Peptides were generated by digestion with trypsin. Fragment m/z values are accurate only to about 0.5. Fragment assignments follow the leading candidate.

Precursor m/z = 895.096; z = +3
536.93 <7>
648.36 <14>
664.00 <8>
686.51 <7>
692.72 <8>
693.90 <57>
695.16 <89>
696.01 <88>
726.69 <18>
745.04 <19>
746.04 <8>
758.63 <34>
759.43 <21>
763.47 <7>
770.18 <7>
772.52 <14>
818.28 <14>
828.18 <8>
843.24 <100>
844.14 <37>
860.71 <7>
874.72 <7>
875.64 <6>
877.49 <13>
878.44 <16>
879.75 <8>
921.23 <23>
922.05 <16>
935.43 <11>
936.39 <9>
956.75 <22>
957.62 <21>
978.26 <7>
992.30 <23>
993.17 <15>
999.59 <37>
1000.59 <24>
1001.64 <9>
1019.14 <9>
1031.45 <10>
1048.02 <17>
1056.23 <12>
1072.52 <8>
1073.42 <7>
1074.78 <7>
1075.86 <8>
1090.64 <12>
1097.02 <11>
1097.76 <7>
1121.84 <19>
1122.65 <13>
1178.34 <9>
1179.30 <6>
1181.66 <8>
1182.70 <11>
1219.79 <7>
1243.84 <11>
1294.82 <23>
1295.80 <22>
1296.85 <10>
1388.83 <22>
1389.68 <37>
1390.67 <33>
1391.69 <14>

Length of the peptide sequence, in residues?
It contains 25 residues.

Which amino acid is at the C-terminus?
Residue: arginine (R).

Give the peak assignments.
* 648.36 = y_5
* 763.47 = y_6 +D
* 878.44 = y_7 +D
* 935.43 = y_8 +G
* 1072.52 = y_9 +H
* 536.93 = y_9²⁺
* 1389.68 = y_12 +PGY
* 695.16 = y_12²⁺
* 745.04 = y_13²⁺ +V
* 843.24 = y_15²⁺ +PV
* 921.23 = y_17²⁺ +GV
* 956.75 = y_18²⁺ +A
* 992.30 = y_19²⁺ +A
* 1056.23 = y_20²⁺ +Q
* 1121.84 = y_21²⁺ +M
* 1178.34 = y_22²⁺ +I
* 772.52 = b_7
* 999.59 = b_10 +AGV
* 1294.82 = b_13 +PVV
* 686.51 = y_12-H2O²⁺
* 1181.66 = b_23-H2O²⁺
* 1000.59 = b_10 13C
* 1073.42 = y_9 13C
* 1295.80 = b_13 13C
* 1390.67 = y_12 13C

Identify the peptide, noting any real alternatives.
- AKEIMQAAGVPVVPGYHGDDQSEER (almost certain, 99%)

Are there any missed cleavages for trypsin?
1 skipped, after K2.

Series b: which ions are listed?
b7, b10 and b13.

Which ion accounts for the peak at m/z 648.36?
At m/z 648.36 the ion is y_5, which denotes the last 5 residues (QSEER), charge 1+.